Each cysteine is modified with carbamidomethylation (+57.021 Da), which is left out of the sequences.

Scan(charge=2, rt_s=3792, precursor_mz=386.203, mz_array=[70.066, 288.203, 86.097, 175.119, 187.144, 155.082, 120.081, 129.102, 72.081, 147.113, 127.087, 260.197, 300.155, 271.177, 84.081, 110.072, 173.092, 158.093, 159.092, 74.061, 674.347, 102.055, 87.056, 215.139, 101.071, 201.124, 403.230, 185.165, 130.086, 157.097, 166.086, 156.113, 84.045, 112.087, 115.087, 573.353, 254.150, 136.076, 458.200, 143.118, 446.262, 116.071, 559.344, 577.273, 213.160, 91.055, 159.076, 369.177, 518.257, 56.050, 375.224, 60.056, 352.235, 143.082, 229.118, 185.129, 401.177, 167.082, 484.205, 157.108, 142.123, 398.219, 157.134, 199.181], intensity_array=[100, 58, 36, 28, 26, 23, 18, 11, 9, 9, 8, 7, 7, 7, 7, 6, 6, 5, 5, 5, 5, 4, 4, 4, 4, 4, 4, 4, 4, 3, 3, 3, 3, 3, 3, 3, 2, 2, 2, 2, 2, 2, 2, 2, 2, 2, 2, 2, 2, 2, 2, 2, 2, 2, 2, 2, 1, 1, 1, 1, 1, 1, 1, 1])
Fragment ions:
y1 +R	175.119
y2 +I	288.203
y3 +D	403.230
y4 +D	518.257
y6 +GV	674.347
b2 +PG	155.082
b3 +V	254.150
b4 +D	369.177
b5 +D	484.205
y1-H2O	157.108
y1-NH3	158.093
y2-NH3	271.177
a2	127.087
internal-GV-CO	129.102
internal-GV	157.097
internal-DI-CO	201.124
internal-DI	229.118
imm. P	70.066
imm. V	72.081
imm. L/I	86.097
imm. R-NH3	112.087
Match: PGVDDIR, very high, 99%
Elemental formula: C32H54N10O12
Calculated mass: 770.3923 Da
Explained intensity: 64%
Bond coverage: 6 of 6
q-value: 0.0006
Stretches of unproven order: none

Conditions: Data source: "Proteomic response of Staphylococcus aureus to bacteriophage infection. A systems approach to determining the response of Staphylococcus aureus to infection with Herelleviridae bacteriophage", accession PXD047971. This one is from Staphylococcus aureus. Sample details: strain: SA191REV (sequence type 239); material: cells; medium: LB. Proteins were subjected to digestion with trypsin. Instrument for these spectra: Q Exactive HF.